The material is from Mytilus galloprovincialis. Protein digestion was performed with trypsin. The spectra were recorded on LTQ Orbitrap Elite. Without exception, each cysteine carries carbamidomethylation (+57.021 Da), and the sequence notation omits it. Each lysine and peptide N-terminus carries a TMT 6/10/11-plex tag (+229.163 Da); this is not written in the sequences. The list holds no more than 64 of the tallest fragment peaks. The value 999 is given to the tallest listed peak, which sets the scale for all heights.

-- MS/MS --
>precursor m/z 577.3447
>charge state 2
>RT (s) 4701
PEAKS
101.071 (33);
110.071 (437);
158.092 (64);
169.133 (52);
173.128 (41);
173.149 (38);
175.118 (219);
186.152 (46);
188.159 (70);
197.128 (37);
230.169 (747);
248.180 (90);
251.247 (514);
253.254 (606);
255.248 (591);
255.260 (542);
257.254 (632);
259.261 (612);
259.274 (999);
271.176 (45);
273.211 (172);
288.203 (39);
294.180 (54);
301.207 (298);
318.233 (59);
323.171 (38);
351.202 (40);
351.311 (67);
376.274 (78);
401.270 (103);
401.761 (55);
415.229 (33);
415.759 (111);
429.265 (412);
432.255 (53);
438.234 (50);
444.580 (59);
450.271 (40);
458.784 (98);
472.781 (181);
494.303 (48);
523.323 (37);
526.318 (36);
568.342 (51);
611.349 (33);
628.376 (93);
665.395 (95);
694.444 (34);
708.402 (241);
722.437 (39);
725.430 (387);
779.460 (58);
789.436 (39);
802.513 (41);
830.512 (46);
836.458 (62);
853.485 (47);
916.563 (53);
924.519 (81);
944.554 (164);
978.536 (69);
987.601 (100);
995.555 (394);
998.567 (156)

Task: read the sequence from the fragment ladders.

Since the precursor at m/z 577.3447 has charge 2+, its neutral mass is 1152.675 Da.

Start at 19.018 (water plus a proton) and follow the y series from the C-terminus:
y1 175.118: +156.100 = R
y2 288.203: +113.085 = L/I
y4 432.255: +144.052 = perhaps G + S (order unknown)
y6 628.376: +196.121 = perhaps P + V (order unknown)
y7 725.430: +97.054 = P
y8 853.485: +128.055 = Q
Between the last y ion and the whole peptide (MH+): 300.20 = A with the terminal +229.16

Reading from the N-terminal end, the b series starts at a proton (1.007):
b1 301.207: +300.200 = A with the terminal +229.16
b2 429.265: +128.058 = Q
b3 526.318: +97.053 = P
b5 722.437: +196.119 = perhaps P + V (order unknown)
b6 779.460: +57.023 = G
From the last b ion to the whole peptide (MH+ - H2O): 356.21 = an unassigned stretch

Given the precursor mass, the b ion at 779.460 and the y ion at 288.203 break bonds that are 87.03 apart: S

From these steps alone: AQP[196.119]GSLR. Read L as L or I.

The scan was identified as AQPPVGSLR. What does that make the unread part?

196.119 = PV (calculated 196.121)
Peptide mass: 1152.682 Da (calculated).

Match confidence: high
Interpreted peaks: 101.07 imm Q, 158.09 y1-NH3, 175.12 y1, 230.17 intact tag, 271.18 y2-NH3, 273.21 a1, 288.20 y2, 294.18 int(PPV), 301.21 b1, 323.17 int(QPP), 351.20 int(PPVG), 401.27 a2, 415.23 y4-NH3, 429.27 b2, 432.26 y4, 438.23 int(PPVGS), 526.32 b3, 568.34 p-H2O^2+, 611.35 y6-NH3, 628.38 y6, 694.44 a5, 708.40 y7-NH3, 722.44 b5, 725.43 y7, 779.46 b6, 836.46 y8-NH3, 853.49 y8